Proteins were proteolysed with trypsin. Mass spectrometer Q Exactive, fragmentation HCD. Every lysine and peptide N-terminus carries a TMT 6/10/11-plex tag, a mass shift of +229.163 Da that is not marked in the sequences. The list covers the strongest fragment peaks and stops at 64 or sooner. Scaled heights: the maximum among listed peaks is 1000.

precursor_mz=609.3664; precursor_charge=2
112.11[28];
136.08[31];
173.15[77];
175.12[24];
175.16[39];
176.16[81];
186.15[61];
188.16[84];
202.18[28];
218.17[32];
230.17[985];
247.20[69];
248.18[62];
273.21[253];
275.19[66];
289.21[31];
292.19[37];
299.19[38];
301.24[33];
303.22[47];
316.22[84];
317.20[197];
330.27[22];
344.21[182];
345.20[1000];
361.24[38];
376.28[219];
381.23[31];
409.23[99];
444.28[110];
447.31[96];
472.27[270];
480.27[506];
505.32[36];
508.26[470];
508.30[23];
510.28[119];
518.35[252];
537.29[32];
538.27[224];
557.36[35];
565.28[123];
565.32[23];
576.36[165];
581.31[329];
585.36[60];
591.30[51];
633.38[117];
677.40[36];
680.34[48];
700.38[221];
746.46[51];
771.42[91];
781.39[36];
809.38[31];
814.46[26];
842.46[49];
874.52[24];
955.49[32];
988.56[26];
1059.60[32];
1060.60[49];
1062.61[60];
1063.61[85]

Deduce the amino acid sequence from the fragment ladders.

Precursor (2+) at m/z 609.3664: neutral mass 1216.718 Da.

y ladder (C-terminus first), start = water + proton (19.018):
y1 376.28: +357.26 = K(+229.16)
y2 447.31: +71.03 = A
y3 518.35: +71.04 = A
y4 633.38: +115.03 = D
y5 746.46: +113.08 = L/I
y6 874.52: +128.06 = Q
From: last y ion; to: whole peptide (MH+); difference: 343.21 = N with the terminal +229.16

Beginning at a proton (1.007), read the b ions from the N-terminus:
b1 344.21: +343.20 = N with the terminal +229.16
b2 472.27: +128.06 = Q
b3 585.36: +113.09 = L/I
b4 700.38: +115.02 = D
b5 771.42: +71.04 = A
b6 842.46: +71.04 = A
Remainder from the last b ion to MH+ minus water: 357.25 = K(+229.16)

NQIDAAK matches; calculated mass 1216.718 Da. The mass differences alone cannot distinguish L from I.

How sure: 99%
Peak assignments: 230.17: cleaved tag | 316.22: a1 | 344.21: b1 | 376.28: y1 | 444.28: a2 | 447.31: y2 | 472.27: b2 | 518.35: y3 | 557.36: a3 | 585.36: b3 | 633.38: y4 | 700.38: b4 | 746.46: y5 | 771.42: b5 | 814.46: a6 | 842.46: b6 | 874.52: y6